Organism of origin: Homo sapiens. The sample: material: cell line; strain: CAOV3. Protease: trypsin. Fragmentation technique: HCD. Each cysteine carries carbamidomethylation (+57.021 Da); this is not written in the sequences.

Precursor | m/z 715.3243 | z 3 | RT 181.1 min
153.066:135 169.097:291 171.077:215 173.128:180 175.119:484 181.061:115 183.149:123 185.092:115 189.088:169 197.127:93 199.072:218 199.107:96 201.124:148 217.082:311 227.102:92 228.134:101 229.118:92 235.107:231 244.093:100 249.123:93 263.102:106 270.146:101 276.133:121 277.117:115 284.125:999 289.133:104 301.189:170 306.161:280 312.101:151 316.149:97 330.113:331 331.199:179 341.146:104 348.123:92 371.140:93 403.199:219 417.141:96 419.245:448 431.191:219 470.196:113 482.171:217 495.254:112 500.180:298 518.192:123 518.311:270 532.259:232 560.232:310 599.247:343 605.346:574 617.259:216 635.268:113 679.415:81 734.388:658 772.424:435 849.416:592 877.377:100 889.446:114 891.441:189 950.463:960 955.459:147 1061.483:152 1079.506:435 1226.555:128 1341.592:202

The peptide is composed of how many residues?
It has 19 residues.

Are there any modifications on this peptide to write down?
No.

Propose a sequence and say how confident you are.
ESMSTVPADFETDESVLMR
How sure: 99%

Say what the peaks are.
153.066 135 none
169.097 291 internal-PA
171.077 215 none
173.128 180 internal-TV-CO
175.119 484 y1
181.061 115 none
183.149 123 none
185.092 115 none
189.088 169 a2
197.127 93 internal-VP
199.072 218 b2-H2O
199.107 96 none
201.124 148 internal-TV
217.082 311 b2
227.102 92 none
228.134 101 none
229.118 92 none
235.107 231 internal-DF-CO
244.093 100 none
249.123 93 internal-FE-CO
263.102 106 internal-DF
270.146 101 none
276.133 121 none
277.117 115 internal-FE
284.125 999 internal-PAD
289.133 104 y2-NH3
301.189 170 none
306.161 280 y2
312.101 151 none
316.149 97 internal-ESV
330.113 331 b3-H2O
331.199 179 none
341.146 104 none
348.123 92 b3
371.140 93 none
403.199 219 none
417.141 96 b4-H2O
419.245 448 y3
431.191 219 internal-PADF
470.196 113 none
482.171 217 none
495.254 112 none
500.180 298 none
518.192 123 b5-H2O
518.311 270 y4
532.259 232 none
560.232 310 internal-PADFE
599.247 343 none
605.346 574 y5
617.259 216 b6-H2O
635.268 113 b6
679.415 81 none
734.388 658 y6
772.424 435 none
849.416 592 y7
877.377 100 none
889.446 114 none
891.441 189 none
950.463 960 y8
955.459 147 none
1061.483 152 y9-H2O
1079.506 435 y9
1226.555 128 none
1341.592 202 y11

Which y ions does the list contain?
y1, y2, y3, y4, y5, y6, y7, y8, y9 and y11.

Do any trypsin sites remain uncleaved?
Zero.

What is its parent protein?
Histone RNA hairpin-binding protein (SLBP, Q14493), residues 119 to 137.

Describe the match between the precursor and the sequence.
Against the calculated m/z of 715.3223, the error is +2.9 ppm.